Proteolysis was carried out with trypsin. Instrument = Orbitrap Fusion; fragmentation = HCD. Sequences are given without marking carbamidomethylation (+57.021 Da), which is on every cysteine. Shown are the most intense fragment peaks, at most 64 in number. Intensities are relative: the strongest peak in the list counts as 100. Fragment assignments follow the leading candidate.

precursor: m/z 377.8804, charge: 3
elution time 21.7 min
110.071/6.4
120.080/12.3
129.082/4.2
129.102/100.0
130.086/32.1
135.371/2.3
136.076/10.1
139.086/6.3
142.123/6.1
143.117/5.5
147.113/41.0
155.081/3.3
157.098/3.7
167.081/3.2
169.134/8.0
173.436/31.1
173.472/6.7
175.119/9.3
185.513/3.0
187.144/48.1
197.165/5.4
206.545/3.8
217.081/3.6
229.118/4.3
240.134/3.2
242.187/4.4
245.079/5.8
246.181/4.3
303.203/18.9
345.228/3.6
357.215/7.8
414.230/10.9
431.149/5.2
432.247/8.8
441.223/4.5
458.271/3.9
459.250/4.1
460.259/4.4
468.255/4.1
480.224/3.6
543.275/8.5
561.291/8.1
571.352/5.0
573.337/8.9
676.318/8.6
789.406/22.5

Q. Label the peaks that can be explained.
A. 147.113: y1, 246.181: y2, 303.203: y3, 432.247: y4, 561.291: y5, 676.318: y6, 789.406: y7, 459.250: y8 2+, 571.352: b5, 129.102: y1-H2O, 130.086: y1-NH3, 414.230: y4-H2O, 543.275: y5-H2O, 187.144: a2, 157.098: internal GV, 217.081: internal DE-CO, 229.118: internal LD, 242.187: internal IK, 245.079: internal DE, 357.215: internal KLD

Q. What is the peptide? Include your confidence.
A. TIKLDEEGVK (0.99)

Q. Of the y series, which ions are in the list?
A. y1, y2, y3, y4, y5, y6, y7 and y8.